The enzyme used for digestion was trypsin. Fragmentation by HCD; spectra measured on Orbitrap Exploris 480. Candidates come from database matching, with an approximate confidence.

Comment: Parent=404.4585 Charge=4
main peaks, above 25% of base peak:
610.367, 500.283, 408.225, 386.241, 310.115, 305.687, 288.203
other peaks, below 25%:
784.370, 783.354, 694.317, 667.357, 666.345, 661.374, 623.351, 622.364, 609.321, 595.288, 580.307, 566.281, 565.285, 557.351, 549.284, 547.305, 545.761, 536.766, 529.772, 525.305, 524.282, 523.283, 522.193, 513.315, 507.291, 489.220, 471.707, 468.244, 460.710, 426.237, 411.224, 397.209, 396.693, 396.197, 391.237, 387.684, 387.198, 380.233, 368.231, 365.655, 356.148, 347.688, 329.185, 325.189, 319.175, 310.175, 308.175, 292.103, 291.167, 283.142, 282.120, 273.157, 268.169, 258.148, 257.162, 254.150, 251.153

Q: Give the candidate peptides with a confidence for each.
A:
* EKPAVLGHDEAAYSK - 0.99

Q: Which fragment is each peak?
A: 254.150 -> b5-H2O++ | 258.148 -> b2+ | 310.115 -> int(GHD) | 397.209 -> y3+ | 408.225 -> b4-H2O+ | 426.237 -> b4+ | 460.710 -> y8++ | 468.244 -> y4+ | 489.220 -> y9++ | 507.291 -> b5-H2O+ | 525.305 -> b5+ | 529.772 -> b10-H2O++ | 536.766 -> y10-H2O++ | 545.761 -> y10++ | 565.285 -> b11-H2O++ | 595.288 -> y11++ | 783.354 -> y7+

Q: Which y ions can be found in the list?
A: y3, y4, y7, y8, y9, y10 and y11.

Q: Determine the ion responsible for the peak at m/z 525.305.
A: m/z 525.305 is b5+: the first 5 residues (EKPAV), charge 1+.

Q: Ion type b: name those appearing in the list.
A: b2, b4 and b5.